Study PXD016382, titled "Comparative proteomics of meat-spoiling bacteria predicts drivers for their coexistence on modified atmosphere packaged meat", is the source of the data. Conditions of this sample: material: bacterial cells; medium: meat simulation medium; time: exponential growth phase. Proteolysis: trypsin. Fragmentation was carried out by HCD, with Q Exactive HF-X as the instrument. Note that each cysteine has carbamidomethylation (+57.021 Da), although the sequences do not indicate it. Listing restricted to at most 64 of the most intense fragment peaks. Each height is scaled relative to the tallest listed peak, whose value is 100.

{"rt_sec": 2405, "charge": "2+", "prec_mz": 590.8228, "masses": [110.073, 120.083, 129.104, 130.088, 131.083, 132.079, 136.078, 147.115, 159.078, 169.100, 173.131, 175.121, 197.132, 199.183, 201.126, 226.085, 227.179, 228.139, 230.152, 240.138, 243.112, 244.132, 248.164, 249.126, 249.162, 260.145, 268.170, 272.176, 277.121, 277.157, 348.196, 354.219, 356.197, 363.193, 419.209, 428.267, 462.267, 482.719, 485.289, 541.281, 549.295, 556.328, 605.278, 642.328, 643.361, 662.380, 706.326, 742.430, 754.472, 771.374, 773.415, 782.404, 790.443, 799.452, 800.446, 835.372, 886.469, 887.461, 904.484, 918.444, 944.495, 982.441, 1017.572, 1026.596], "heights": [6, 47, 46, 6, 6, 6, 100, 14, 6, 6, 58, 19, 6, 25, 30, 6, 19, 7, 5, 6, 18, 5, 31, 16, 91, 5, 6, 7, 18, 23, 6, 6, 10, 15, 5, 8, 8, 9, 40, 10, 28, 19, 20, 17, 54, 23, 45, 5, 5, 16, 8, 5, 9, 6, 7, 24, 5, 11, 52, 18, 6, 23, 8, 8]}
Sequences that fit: {"YLNQLSVDTK": "99%"}
Chemical formula: C52H85N13O18 | Monoisotopic mass: 1179.6136 Da | Mass error: +14.8 ppm | Explained intensity: 42% | Bond coverage: 9 of 9 | Protein: DUF916 and DUF3324 domain-containing protein (RAK27_13210, A0AAW9K4E7) | Protein positions: 220-229 | Protein's organism: Carnobacterium maltaromaticum | Precursor neutral mass: 1179.631 Da | Order not fixed by the main ion series: none
Peak labels:
129.104,y_1-H2O+
130.088,y_1-NH3+
136.078,imm Y
147.115,y_1+
230.152,y_2-H2O+
248.164,y_2+
249.162,a_2+
277.157,b_2+
356.197,int LNQ
363.193,y_3+
462.267,y_4+
549.295,y_5+
662.380,y_6+
773.415,y_7-NH3+
790.443,y_7+
800.446,b_7-H2O+
886.469,y_8-H2O+
887.461,y_8-NH3+
904.484,y_8+
1017.572,y_9+
Looks chimeric with: SLFETGEM(+15.99)PR (2+, m/z 591.79): y_1+ 175.121, b_2+ 201.126, y_2+ 272.176, b_3+ 348.196, y_5+ 605.278, y_6+ 706.326, y_7+ 835.372, y_8+ 982.441